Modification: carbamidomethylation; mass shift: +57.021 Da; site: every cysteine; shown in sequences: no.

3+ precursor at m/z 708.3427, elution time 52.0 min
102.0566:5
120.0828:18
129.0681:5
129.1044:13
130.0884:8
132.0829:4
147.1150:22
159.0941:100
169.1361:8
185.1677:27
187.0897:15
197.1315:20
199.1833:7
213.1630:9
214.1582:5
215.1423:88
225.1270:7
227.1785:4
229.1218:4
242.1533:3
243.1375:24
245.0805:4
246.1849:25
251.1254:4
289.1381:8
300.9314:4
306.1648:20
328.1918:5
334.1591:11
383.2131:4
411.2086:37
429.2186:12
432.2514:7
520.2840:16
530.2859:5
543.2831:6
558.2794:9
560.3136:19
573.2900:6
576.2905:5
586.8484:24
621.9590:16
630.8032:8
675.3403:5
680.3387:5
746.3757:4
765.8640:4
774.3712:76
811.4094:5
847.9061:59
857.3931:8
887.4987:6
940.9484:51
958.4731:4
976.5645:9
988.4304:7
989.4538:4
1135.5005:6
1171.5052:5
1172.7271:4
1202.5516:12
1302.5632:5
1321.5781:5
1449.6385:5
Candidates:
1) EIWFMGVDRDQADQGEVK [99%]
Modified residues: none | Calculated monoisotopic mass: 2121.9790 Da | Error: +12.9 ppm | Intensity explained: 70% | Protein's organism: Brochothrix thermosphacta | Measured neutral mass: 2122.006 Da
Fragment assignments:
102.0566:5 (a1)
120.0828:18 (immonium F)
129.0681:5 (unknown)
129.1044:13 (y1-H2O)
130.0884:8 (y1-NH3)
132.0829:4 (unknown)
147.1150:22 (y1)
159.0941:100 (immonium W)
169.1361:8 (unknown)
185.1677:27 (unknown)
187.0897:15 (unknown)
197.1315:20 (unknown)
199.1833:7 (unknown)
213.1630:9 (unknown)
214.1582:5 (unknown)
215.1423:88 (a2)
225.1270:7 (b2-H2O)
227.1785:4 (unknown)
229.1218:4 (EV internal)
242.1533:3 (unknown)
243.1375:24 (b2)
245.0805:4 (unknown)
246.1849:25 (y2)
251.1254:4 (unknown)
289.1381:8 (unknown)
300.9314:4 (unknown)
306.1648:20 (WF-CO internal)
328.1918:5 (unknown)
334.1591:11 (WF internal)
383.2131:4 (unknown)
411.2086:37 (b3-H2O)
429.2186:12 (b3)
432.2514:7 (y4)
520.2840:16 (unknown)
530.2859:5 (unknown)
543.2831:6 (y5-NH3)
558.2794:9 (b4-H2O)
560.3136:19 (y5)
573.2900:6 (y10 2+)
576.2905:5 (b4)
586.8484:24 (unknown)
621.9590:16 (unknown)
630.8032:8 (y11 2+)
675.3403:5 (y6)
680.3387:5 (y12 2+)
746.3757:4 (y7)
765.8640:4 (y14-NH3 2+)
774.3712:76 (y14 2+)
811.4094:5 (unknown)
847.9061:59 (y15 2+)
857.3931:8 (unknown)
887.4987:6 (unknown)
940.9484:51 (y16 2+)
958.4731:4 (unknown)
976.5645:9 (unknown)
988.4304:7 (unknown)
989.4538:4 (unknown)
1135.5005:6 (unknown)
1171.5052:5 (unknown)
1172.7271:4 (unknown)
1202.5516:12 (unknown)
1302.5632:5 (unknown)
1321.5781:5 (unknown)
1449.6385:5 (unknown)
Another precursor seems to contribute: VIDEFYQPFEK, 2+, precursor 707.86. Ions: b2 213.1630, b3 328.1918, y4 520.2840, y6 811.4094, y9 1202.5516

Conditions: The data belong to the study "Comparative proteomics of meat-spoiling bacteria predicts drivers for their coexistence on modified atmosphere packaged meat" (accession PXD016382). The sample: material: bacterial cells; medium: meat simulation medium; time: exponential growth phase. Digestion of the proteins employed trypsin. Measured on Q Exactive HF-X (HCD).